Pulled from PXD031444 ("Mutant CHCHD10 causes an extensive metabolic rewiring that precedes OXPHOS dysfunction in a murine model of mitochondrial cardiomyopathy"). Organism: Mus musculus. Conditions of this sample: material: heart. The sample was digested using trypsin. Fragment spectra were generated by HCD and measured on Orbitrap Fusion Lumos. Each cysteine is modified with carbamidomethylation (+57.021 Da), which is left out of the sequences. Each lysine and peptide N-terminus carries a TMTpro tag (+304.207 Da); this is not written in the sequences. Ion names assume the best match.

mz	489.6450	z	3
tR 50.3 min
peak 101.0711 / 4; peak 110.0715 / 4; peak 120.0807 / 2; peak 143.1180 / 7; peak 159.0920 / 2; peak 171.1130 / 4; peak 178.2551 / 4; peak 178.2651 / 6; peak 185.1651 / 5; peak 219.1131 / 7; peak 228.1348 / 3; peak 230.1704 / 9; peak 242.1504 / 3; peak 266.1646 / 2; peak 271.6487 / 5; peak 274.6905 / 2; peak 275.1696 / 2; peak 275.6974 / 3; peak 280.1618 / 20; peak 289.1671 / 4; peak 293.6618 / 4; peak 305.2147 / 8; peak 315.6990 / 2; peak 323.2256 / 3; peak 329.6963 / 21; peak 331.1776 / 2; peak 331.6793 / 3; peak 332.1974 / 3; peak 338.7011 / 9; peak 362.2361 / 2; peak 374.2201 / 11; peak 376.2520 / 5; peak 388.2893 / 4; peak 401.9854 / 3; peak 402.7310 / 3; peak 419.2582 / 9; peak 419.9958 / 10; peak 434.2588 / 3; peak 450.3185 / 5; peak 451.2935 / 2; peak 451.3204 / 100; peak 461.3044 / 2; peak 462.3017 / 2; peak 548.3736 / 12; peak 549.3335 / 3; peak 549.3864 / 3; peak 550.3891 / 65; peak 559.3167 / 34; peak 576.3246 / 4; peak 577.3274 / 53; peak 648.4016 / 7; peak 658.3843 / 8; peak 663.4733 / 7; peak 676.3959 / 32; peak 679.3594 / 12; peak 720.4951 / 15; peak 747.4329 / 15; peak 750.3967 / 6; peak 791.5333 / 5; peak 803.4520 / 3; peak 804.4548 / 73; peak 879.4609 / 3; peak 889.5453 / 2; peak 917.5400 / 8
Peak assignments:
451.3204 y1
804.4548 b6
550.3891 y2
577.3274 b3
559.3167 b3-H2O
676.3959 b4
720.4951 y4
747.4329 b5
419.2582 b1
305.2147 tag ion
917.5400 b7
658.3843 b4-H2O
648.4016 a4
663.4733 y3
143.1180 internal-VA-CO
791.5333 y5
171.1130 internal-VA
242.1504 internal-AGL
549.3335 a3
275.6974 y2++
228.1348 internal-VAG
462.3017 a2
889.5453 a7
Peptide: NASVAGLVK, 99%
PTMs: only the fixed ones
Share of listed intensity explained: 68%
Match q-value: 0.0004
Source protein: FAS-associated death domain protein (Fadd, Q61160)
Taxon: Mus musculus
Order not shown by the fragments: A2-S3